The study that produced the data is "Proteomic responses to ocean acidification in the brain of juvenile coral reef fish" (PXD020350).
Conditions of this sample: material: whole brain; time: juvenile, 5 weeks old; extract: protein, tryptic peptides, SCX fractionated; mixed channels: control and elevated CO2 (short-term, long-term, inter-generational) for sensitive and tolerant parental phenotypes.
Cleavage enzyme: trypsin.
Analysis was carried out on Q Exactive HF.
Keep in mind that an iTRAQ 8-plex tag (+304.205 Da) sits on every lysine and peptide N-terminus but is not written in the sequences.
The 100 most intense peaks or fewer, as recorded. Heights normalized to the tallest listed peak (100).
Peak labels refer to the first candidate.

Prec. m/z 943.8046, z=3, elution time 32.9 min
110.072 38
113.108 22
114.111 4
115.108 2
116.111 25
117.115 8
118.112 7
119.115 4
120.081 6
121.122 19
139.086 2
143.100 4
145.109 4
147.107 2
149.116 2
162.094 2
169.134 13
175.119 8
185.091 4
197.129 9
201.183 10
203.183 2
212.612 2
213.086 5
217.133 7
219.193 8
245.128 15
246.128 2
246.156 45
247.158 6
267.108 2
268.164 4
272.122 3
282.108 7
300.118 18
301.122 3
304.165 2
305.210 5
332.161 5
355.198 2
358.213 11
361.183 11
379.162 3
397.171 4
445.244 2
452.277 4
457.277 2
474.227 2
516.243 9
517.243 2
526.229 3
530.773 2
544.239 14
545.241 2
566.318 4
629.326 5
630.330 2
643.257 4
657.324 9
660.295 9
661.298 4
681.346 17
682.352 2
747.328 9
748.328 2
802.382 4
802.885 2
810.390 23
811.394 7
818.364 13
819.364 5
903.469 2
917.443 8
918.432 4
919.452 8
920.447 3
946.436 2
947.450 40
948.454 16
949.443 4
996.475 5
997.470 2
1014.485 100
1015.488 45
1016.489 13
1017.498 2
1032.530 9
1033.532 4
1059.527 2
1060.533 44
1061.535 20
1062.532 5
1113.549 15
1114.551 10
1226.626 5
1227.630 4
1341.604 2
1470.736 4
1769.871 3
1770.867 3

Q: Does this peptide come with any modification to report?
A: No modifications to list.

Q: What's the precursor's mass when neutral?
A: Take the m/z, subtract 1.00728, multiply what remains by 3, and you get 2828.392 Da.

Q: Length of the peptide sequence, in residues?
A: The peptide has 23 residues.

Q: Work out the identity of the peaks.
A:
ion	m/z
y1 +R	175.119
y2 +A	246.156
y3 +D	361.183
y6 +PSD	660.295
y7 +S	747.328
y8 +A	818.364
y9 +V	917.443
y10 +P	1014.485
y11 +V	1113.549
y12 +I	1226.626
y14 +PF	1470.736
y17 +PDS	1769.871
b1 +F	452.277
b2 +N	566.318
b3 +D	681.346
b4 +E	810.390
b5 +H	947.450
b5^2	474.227
b6 +I	1060.533
b6^2	530.773
b11^2	802.382
y6-NH3	643.257
y10-H2O	996.475
a5	919.452
internal VP-CO	169.134
internal SP	185.091
internal VP	197.129
internal PD	213.086
internal PF-CO	217.133
internal PF	245.128
internal EH	267.108
internal PVA	268.164
internal SPS	272.122
internal PDS-H2O	282.108
internal PDS	300.118
internal SPF	332.161
internal PVAS	355.198
internal PFI	358.213
internal PDSP	397.171
internal SPFI	445.244
internal PFIV	457.277
internal PDSPF	544.239
internal PDSPFI	657.324
immonium H	110.072
whole tag	305.210
tag reporter	113.108
tag reporter	114.111
tag reporter	115.108
tag reporter	116.111
tag reporter	117.115
tag reporter	118.112
tag reporter	119.115
tag reporter	121.122
y2 13C	247.158
internal PDS 13C	301.122
internal PDSPF 13C	545.241
y6 13C	661.298
b3 13C	682.352
y7 13C	748.328
b11^2 13C	802.885
b4 13C	811.394
y8 13C	819.364
a5 13C	920.447
b5 13C	948.454
y10-H2O 13C	997.470
y10 13C	1015.488
y10 13C2	1016.489
y10 13C3	1017.498
b6 13C	1061.535
b6 13C2	1062.532
y11 13C	1114.551
y12 13C	1227.630
y17 13C	1770.867

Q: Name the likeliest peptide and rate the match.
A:
- FNDEHIPDSPFIVPVASPSDDAR (confidence 99%)

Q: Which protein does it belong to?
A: Uncharacterized protein (A0A3Q1GUF5), residues 502 to 524.